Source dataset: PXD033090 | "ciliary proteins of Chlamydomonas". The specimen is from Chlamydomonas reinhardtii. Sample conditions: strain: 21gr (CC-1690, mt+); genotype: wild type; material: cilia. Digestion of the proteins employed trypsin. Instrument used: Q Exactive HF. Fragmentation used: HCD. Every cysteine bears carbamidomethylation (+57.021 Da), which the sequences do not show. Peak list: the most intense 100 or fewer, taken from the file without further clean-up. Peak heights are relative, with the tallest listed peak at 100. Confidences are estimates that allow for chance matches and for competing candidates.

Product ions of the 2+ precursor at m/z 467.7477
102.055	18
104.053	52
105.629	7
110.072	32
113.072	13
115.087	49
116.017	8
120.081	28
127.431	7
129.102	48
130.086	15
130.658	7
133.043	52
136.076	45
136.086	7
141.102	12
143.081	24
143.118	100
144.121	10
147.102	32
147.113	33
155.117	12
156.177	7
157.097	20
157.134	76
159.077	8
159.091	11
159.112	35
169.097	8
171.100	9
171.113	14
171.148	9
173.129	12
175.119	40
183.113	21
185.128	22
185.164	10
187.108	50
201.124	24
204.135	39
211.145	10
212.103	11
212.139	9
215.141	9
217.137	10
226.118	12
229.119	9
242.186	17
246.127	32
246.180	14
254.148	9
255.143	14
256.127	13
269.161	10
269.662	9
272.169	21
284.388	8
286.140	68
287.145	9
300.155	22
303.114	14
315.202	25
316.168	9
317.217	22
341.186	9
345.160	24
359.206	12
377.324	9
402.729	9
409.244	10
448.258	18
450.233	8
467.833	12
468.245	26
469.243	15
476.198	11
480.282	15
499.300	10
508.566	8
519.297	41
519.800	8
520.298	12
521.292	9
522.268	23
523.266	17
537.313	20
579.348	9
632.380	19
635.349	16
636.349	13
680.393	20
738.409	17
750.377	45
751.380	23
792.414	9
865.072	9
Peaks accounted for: 147.113 is y1 +K; 204.135 is y2 +G; 317.217 is y3 +L; 448.258 is y4 +M; 519.297 is y5 +A; 632.380 is y6 +L; 792.414 is y7 +C; 143.081 is b2 +AA; 303.114 is b3 +C; 129.102 is y1-H2O; 130.086 is y1-NH3; 187.108 is y2-NH3; 115.087 is a2; 316.168 is internal-LAM; 345.160 is internal-ACL; 476.198 is internal-CLAM; 104.053 is imm(M); 133.043 is imm(C(cam)); 520.298 is y5 iso1
Ranking:
  AACLAMLGK	99%
PTMs: only the fixed ones; Elemental formula: C39H71N11O11S2; Precursor error: +3.5 ppm; Bond coverage: 7 of 8; Protein match: Cilia- and flagella-associated protein 46 (CFAP46, A8ICS9); Taxon: Chlamydomonas reinhardtii; Order not fixed by the main ion series: none
Further peaks fit a co-eluting peptide: VGVTVAYVK, 2+, precursor 468.28. Ions: 157.097 is b2; 246.180 is y2; 409.244 is y3; 480.282 is y4; 579.348 is y5; 680.393 is y6